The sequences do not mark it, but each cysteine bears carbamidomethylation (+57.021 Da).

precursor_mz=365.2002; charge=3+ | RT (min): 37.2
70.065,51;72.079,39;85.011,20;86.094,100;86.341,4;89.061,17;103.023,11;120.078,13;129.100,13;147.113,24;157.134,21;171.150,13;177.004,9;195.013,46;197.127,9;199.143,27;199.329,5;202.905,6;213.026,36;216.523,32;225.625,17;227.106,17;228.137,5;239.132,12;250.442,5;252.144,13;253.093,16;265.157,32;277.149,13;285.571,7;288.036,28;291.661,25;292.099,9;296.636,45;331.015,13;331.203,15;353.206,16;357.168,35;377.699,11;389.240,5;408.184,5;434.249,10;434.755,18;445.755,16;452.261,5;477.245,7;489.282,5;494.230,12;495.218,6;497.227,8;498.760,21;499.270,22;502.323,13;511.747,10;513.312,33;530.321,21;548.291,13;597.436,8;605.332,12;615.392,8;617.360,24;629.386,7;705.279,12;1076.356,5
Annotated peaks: 70.065 [imm. P], 86.094 [imm. L/I], 147.113 [y1], 227.106 [b2], 252.144 [y6^3+], 296.636 [b5^2+], 389.240 [y3], 434.249 [y7^2+], 477.245 [b4], 495.218 [int. EIHD], 502.323 [y4], 617.360 [y5]
Putative peptide: PEIHDLIEK, high
Modified residues: none
Molecular formula: C49H80N12O16
Error: -2.5 ppm
Matched intensity: 28%
Backbone bonds with an ion: 6 of 8
Protein match: Serine hydroxymethyltransferase (L484_026837, W9RUJ2)
Stretches of unproven order: P1-E2, I7-E8

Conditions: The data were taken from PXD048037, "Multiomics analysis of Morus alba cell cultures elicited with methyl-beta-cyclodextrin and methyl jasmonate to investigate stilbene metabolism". Organism of origin: Morus alba. The proteins underwent trypsin digestion. The instrument was 6550 iFunnel Q-TOF LC/MS, and the fragmentation method was CID.